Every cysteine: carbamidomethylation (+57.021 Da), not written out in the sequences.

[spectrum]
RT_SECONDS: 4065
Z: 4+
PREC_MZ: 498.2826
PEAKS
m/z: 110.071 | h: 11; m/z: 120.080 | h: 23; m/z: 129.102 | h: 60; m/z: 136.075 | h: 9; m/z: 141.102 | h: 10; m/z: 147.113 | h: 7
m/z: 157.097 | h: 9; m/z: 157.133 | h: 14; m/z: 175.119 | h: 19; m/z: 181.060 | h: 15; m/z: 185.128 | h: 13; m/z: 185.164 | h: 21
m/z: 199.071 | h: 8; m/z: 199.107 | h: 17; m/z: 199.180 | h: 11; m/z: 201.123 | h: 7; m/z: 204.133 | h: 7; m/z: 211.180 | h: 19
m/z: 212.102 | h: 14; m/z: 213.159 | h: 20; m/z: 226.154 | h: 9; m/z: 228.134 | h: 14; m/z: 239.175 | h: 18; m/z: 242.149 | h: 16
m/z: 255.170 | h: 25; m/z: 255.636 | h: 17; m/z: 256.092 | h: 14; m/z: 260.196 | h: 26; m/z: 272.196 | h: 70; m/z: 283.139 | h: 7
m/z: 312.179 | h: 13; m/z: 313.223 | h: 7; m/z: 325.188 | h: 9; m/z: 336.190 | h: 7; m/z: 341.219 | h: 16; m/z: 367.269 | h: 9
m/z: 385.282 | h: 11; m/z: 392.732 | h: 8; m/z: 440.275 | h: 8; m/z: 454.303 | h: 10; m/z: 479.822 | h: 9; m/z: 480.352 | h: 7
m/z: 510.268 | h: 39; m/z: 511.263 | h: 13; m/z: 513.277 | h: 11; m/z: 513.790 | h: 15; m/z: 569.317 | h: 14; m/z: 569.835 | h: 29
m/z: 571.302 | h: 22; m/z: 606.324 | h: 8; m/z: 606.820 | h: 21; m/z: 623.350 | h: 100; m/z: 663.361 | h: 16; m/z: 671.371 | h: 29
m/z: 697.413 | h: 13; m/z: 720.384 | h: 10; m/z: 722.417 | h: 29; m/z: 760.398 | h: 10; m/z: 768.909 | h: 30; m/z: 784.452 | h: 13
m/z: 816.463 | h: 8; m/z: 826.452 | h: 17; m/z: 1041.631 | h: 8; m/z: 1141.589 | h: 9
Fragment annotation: 175.119 -> y1, 440.275 -> y3, 569.317 -> y4, 697.413 -> y5, 826.452 -> y6, 513.790 -> y8++, 1141.589 -> y9, 571.302 -> y9++, 606.820 -> y10++, 663.361 -> y11++, 720.384 -> y12++, 768.909 -> y13++, 185.128 -> b2, 242.149 -> b3, 341.219 -> b4, 454.303 -> b5, 760.398 -> y13-NH3++, 157.133 -> a2, 313.223 -> a4, 228.134 -> internal AGV, 325.188 -> internal IPN, 110.071 -> immonium H
Suggested sequence: LAGVIPNLADTVEKEHKR 99%
Mods: none; Error: +0.3 ppm; Matched intensity: 28%; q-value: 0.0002

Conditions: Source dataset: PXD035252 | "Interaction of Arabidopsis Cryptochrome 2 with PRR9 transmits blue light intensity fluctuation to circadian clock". Material from Arabidopsis thaliana was analysed. The study asks how blue light intensity reaches the Arabidopsis circadian clock, showing that CRY2 binds the clock protein PRR9 and limits its phosphorylation. Immunoprecipitation-mass spectrometry of PRR9-GFP from blue-light-exposed transgenic seedlings, in biological replicates, was used to map in vivo PRR9 phosphorylation sites. Recorded for this sample: genotype: PRR9:PRR9-GFP transgenic; material: seedlings; treatment: blue light 40 µmol m-2 s-1; time: 5 h blue light from ZT0 (ZT5); medium: MS medium with 3% sucrose; extract: GFP-Trap immunoprecipitation of PRR9-GFP, on-bead trypsin digest. The protein sample was treated with trypsin for digestion. MS/MS on Orbitrap Fusion Lumos, fragmentation by HCD.